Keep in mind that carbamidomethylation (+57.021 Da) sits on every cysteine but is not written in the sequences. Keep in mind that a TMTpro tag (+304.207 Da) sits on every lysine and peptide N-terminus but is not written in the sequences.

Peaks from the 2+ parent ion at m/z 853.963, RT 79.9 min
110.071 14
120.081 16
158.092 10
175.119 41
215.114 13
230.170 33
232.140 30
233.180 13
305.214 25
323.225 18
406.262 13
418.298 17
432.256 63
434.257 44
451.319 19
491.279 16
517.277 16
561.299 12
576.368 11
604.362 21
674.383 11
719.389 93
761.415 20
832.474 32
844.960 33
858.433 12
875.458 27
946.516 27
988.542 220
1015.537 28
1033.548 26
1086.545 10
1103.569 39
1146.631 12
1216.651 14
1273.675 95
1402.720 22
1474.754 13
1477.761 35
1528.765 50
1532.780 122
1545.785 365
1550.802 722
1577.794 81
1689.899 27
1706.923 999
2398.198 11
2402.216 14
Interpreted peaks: 175.119 y(1)+; 232.140 y(2)+; 432.256 y(4)+; 561.299 y(5)+; 674.383 y(6)+; 761.415 y(7)+; 875.458 y(8)+; 988.542 y(9)+; 1103.569 y(10)+; 1216.651 y(11)+; 1273.675 y(12)+; 434.257 b(1)+; 491.279 b(2)+; 604.362 b(3)+; 719.389 b(4)+; 832.474 b(5)+; 946.516 b(6)+; 1033.548 b(7)+; 1146.631 b(8)+; 158.092 y(1)-NH3+; 215.114 y(2)-NH3+; 858.433 y(8)-NH3+; 1086.545 y(10)-NH3+; 1015.537 b(7)-H2O+; 406.262 a(1)+; 576.368 a(3)+; 844.960 parent-H2O++; 1706.923 parent+; 305.214 cleaved tag
Proposed peptides:
#1 EGLDINSLESLGR, probability 0.99
Molecular formula: C66[13C]7H124N18[15N]2O26 | Monoisotopic mass: 1705.9171 Da | Share of listed intensity explained: 55% | Protein match: Calsyntenin-2 (Clstn2, Q8VDA1) | Residues: 545-557 | Taxon: Rattus norvegicus | Residues whose order the peaks leave open: S10-L11

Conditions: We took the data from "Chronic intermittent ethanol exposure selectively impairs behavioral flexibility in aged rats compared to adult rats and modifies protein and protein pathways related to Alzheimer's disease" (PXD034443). Sample from Rattus norvegicus. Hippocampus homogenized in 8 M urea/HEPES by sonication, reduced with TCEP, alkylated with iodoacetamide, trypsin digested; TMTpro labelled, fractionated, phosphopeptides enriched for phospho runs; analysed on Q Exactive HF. Sample conditions: material: hippocampus; time: young adult (8 weeks old at start); tmt mix: ethanol gavage and water gavage rats; fraction: 19. Proteolysis was carried out with trypsin. The instrument used was Q Exactive HF.